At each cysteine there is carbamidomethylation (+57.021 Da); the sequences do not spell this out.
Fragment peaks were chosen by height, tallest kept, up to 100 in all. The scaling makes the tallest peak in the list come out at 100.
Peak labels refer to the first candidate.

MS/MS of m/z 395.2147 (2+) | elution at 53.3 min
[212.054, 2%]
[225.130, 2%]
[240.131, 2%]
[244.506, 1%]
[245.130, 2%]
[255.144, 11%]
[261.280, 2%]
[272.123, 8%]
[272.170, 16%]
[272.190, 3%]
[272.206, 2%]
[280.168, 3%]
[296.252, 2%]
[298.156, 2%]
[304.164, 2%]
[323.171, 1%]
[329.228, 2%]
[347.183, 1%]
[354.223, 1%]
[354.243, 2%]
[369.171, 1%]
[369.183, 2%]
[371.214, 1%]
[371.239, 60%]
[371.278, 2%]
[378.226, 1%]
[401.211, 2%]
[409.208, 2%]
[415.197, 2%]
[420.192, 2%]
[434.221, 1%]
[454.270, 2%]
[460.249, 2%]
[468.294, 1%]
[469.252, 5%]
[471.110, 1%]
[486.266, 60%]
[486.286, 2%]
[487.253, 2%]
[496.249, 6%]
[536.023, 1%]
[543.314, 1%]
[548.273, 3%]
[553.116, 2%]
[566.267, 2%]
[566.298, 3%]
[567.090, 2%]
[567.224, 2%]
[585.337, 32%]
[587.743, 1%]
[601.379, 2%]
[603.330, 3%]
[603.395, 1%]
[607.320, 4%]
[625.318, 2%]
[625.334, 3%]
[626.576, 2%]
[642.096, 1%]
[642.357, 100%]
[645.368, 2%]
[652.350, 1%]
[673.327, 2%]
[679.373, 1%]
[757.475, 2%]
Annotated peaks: {"y2": 272.170, "y3": 371.239, "y4": 486.266, "y5": 585.337, "y6": 642.357, "b3": 304.164, "y2-17": 255.144, "y6-17": 625.334, "int GVD": 272.123}
Assignment: FGVDVPR
Assignment confidence: firm, 99%
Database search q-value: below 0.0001 | From protein: Succinate--CoA ligase [ADP-forming] subunit beta, mitochondrial (SPCC1620.08, O94415) | Neutral mass: 788.415 Da

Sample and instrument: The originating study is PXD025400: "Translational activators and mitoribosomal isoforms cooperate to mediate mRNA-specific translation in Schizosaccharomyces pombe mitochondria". Sampled organism(s): Schizosaccharomyces pombe 927. Sample conditions: material: mitochondria; extract: anti-cMyc immunoprecipitate. Digest: trypsin. Instrument = timsTOF Pro.